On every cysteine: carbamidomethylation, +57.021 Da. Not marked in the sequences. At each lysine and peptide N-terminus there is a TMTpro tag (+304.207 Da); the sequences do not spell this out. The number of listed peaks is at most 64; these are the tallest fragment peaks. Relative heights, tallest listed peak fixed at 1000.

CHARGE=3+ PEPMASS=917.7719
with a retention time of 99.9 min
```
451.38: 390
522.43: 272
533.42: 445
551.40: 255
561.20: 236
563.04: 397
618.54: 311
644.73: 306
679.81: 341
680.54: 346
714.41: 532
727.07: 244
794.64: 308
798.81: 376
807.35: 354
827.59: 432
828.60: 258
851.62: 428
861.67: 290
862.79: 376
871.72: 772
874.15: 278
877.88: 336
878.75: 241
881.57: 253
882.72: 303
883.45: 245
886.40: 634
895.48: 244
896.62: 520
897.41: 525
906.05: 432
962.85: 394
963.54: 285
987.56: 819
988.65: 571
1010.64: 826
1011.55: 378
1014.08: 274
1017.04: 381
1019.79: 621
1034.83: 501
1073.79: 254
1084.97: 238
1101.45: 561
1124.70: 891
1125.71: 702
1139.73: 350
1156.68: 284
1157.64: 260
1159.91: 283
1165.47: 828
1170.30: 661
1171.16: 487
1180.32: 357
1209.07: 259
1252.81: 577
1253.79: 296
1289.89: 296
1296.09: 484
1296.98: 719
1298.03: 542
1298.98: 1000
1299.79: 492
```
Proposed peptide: EVFNTDECSIQHCLYQFTR
Probability: 0.99
Formula: C113[13C]7H180N30[15N]2O38S2 | Mass error: +6.7 ppm | Bonds covered: 15 of 18 | Precursor neutral mass: 2750.294 Da
Interpreted peaks: b2 at 533.42; y4 at 551.40; b3 at 680.54; y5 at 714.41; y11^2 at 727.07; b4 at 794.64; y12^2 at 807.35; y6 at 827.59; y6 M+1 at 828.60; y13^2 at 871.72; b12-18^2 at 874.15; b5 at 895.48; y7 at 987.56; y7 M+1 at 988.65; b6 at 1010.64; b6 M+1 at 1011.55; b14^2 at 1019.79; y8 at 1124.70; y8 M+1 at 1125.71; b7 at 1139.73; y18^2 at 1159.91; b16^2 at 1165.47; y9 at 1252.81; y9 M+1 at 1253.79

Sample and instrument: Organism of origin: Homo sapiens. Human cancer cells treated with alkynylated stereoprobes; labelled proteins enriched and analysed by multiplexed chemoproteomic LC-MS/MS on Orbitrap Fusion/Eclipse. Cleavage enzyme: trypsin. Note that fragmentation was by CID. Fragments were measured at unit resolution, so match them within 0.5 m/z.